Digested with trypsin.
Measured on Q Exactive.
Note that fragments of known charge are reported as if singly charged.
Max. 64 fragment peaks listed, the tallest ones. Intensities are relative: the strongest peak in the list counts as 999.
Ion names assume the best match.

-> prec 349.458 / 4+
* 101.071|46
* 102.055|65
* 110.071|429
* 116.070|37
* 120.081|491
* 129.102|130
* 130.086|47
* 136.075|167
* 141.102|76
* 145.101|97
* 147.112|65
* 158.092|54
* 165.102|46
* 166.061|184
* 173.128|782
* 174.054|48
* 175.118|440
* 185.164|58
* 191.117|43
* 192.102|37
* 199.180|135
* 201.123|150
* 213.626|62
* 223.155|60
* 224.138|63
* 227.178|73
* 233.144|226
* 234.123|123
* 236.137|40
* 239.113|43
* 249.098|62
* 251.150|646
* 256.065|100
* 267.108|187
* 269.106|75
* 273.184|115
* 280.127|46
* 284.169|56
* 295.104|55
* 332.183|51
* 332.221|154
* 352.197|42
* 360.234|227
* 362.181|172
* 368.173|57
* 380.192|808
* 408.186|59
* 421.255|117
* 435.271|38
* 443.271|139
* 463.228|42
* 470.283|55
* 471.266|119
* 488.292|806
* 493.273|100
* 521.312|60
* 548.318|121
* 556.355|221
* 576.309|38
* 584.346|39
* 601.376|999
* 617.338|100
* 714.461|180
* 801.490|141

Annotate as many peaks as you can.
y1 +R = 175.118; y2 +K[Carbamidomethyl] = 360.234; y3 +Q = 488.292; y4 +I = 601.376; y5 +L = 714.461; y6 +S = 801.490; b2 +IH = 251.150; b3 +E = 380.192; b4 +L = 493.273; y1-NH3 = 158.092; y3-H2O = 470.283; y3-NH3 = 471.266; y3-NH3++ = 236.137; y4-NH3 = 584.346; b3-H2O = 362.181; b5-H2O = 576.309; a2 = 223.155; a3 = 352.197; int. SL-CO = 173.128; int. SL = 201.123; int. HE-CO = 239.113; int. HE-H2O = 249.098; int. HE = 267.108; imm. Q = 101.071; imm. E = 102.055; imm. H = 110.071

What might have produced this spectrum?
{"IHELTSLIQK[Carbamidomethyl]R": 0.90}